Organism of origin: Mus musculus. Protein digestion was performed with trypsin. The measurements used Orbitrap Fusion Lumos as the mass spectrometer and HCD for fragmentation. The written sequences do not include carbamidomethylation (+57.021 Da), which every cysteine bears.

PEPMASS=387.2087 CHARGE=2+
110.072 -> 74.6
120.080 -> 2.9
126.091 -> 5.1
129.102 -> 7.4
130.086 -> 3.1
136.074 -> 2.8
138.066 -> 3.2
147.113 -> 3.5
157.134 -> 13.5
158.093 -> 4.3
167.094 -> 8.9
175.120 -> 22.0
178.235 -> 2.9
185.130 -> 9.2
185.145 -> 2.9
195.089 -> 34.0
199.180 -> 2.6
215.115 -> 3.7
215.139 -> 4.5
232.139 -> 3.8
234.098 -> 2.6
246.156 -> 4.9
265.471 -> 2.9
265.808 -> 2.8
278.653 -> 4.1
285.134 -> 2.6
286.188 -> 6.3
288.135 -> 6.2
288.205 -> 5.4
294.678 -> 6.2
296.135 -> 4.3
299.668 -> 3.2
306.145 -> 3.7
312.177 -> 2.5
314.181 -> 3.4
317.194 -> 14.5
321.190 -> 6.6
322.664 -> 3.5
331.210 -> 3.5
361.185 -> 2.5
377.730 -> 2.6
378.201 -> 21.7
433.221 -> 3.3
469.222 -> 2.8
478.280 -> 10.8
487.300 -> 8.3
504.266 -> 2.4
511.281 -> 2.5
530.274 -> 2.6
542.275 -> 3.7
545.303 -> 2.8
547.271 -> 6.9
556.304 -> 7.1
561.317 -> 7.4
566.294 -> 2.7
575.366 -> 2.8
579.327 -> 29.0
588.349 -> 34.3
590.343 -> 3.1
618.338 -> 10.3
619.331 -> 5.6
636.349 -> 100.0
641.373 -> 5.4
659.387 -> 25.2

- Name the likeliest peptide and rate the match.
  HGTFVGR
Estimated probability: 99%
Other contenders: none

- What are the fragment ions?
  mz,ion
110.072,immonium H
120.080,immonium F
158.093,y1-17
167.094,a2
175.120,y1
195.089,b2
215.115,y2-17
232.139,y2
288.135,internal GTF-18
296.135,b3
306.145,internal GTF
314.181,y3-17
331.210,y3
378.201,p-18^2
478.280,y4
542.275,b5
561.317,y5-18
579.327,y5
618.338,y6-18
636.349,y6

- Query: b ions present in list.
  b2, b3 and b5.